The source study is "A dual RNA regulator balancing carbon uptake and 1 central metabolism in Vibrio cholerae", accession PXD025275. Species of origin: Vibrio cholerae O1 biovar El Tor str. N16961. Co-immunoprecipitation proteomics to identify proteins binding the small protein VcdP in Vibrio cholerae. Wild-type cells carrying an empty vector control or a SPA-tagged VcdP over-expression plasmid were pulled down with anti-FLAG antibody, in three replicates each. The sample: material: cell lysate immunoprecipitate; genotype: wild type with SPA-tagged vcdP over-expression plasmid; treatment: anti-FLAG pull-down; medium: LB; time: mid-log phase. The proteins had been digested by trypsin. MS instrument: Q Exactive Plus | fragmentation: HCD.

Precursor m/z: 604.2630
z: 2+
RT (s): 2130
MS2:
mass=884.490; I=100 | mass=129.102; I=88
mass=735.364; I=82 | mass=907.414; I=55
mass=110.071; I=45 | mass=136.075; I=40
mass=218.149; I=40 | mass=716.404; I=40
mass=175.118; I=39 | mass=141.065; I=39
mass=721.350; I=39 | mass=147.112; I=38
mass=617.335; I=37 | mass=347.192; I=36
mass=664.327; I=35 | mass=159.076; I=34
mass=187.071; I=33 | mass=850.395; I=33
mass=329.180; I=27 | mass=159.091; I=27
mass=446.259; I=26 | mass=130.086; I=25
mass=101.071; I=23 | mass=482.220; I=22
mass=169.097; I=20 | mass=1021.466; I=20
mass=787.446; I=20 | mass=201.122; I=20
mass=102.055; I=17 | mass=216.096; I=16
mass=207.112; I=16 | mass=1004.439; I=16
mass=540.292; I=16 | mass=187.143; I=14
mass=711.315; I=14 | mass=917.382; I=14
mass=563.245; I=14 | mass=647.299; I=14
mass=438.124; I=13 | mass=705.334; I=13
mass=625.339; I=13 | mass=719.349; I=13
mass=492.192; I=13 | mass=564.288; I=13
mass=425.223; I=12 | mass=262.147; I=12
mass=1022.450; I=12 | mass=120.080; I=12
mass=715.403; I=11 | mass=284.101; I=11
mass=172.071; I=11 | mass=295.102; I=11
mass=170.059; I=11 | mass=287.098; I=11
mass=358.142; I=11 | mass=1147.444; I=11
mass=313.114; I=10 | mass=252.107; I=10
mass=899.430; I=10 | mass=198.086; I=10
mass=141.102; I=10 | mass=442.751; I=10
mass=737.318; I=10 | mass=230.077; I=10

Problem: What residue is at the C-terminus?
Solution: K (lysine).

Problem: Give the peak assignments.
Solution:
m/z 147.112: y1
m/z 218.149: y2
m/z 347.192: y3
m/z 446.259: y4
m/z 664.327: y5
m/z 735.364: y6
m/z 850.395: y7
m/z 907.414: y8
m/z 187.071: b2
m/z 129.102: y1-H2O
m/z 130.086: y1-NH3
m/z 201.122: y2-NH3
m/z 329.180: y3-H2O
m/z 647.299: y5-NH3
m/z 159.076: a2
m/z 287.098: int. DNG
m/z 102.055: Imm-E
m/z 159.091: Imm-W

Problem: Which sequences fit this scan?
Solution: ADNGDAW[Dioxidation]VEAK, fairly high, 90%

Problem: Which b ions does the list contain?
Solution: b2.

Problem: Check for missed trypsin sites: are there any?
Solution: None.

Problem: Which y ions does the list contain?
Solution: y1, y2, y3, y4, y5, y6, y7 and y8.

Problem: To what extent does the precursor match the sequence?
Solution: That is an error of -3.2 ppm, since the calculated m/z is 604.2649.